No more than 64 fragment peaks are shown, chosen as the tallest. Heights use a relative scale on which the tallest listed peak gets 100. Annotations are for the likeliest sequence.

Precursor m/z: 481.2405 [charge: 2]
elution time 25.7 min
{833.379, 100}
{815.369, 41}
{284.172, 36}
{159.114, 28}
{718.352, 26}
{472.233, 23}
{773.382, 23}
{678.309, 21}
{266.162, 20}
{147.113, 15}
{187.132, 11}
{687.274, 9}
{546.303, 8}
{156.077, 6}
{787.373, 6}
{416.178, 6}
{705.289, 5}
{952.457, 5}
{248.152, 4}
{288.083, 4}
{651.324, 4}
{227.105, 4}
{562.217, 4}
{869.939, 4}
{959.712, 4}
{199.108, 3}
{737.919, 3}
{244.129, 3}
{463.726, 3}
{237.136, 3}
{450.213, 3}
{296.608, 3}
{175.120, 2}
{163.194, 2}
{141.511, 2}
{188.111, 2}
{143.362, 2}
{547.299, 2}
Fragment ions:
147.113  y1 +K
284.172  y2 +H
546.303  y4 +YV
718.352  y6 +GD
833.379  y7 +D
244.129  b2 +KD
416.178  b4 +GD
678.309  b6 +YV
815.369  b7 +H
266.162  y2-H2O
227.105  b2-NH3
562.217  b5-NH3
787.373  a7
472.233  p-H2O²⁺
237.136  internal VH
288.083  internal DGD
Possible identities: {"KDGDYVHK": "high, 99%"}
Calculated mass: 960.4665 Da; Mass error: -0.0 ppm; Bonds covered: 5 of 7; Neutral mass: 960.466 Da

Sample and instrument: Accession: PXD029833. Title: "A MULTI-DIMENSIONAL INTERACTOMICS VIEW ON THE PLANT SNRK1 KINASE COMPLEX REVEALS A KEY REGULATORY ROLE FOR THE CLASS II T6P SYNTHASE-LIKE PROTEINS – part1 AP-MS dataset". In terms of species, the sample is from Arabidopsis thaliana. Digestion was done with trypsin.